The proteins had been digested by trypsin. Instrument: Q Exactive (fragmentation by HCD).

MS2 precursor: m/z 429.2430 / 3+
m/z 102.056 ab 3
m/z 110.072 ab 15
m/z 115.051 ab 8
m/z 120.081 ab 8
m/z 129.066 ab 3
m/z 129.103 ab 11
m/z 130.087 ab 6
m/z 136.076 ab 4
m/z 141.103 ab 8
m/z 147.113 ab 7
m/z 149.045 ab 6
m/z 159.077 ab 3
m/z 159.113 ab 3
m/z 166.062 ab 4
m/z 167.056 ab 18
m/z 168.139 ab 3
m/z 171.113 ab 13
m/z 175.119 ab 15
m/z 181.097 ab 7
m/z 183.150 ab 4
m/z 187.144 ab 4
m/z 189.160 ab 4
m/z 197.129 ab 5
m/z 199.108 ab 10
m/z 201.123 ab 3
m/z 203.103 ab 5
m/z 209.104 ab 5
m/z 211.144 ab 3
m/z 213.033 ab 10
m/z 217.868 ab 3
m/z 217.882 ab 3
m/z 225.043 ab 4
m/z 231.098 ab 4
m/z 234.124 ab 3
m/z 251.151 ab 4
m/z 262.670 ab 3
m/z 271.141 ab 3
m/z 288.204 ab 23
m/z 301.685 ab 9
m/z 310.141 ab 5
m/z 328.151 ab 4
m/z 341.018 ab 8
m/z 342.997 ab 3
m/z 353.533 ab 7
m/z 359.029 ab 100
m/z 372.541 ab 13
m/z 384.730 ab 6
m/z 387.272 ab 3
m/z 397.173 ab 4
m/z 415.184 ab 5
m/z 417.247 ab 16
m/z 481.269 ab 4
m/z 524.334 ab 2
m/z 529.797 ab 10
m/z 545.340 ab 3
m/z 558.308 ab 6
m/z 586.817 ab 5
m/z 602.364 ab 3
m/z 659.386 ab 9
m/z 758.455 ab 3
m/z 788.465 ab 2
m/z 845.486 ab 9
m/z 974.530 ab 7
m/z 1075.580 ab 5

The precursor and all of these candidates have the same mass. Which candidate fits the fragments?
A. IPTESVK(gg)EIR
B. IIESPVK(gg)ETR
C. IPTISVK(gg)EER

A: IPTESVK(gg)EIR.

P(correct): 0.99
Peak annotations: y1 175.119, y2 288.204, y3 417.247, y4 659.386, y5 758.455, y6 845.486, y7 974.530, y8 1075.580, y9 2+ 586.817, b2 211.144, a2 183.150, E immonium 102.056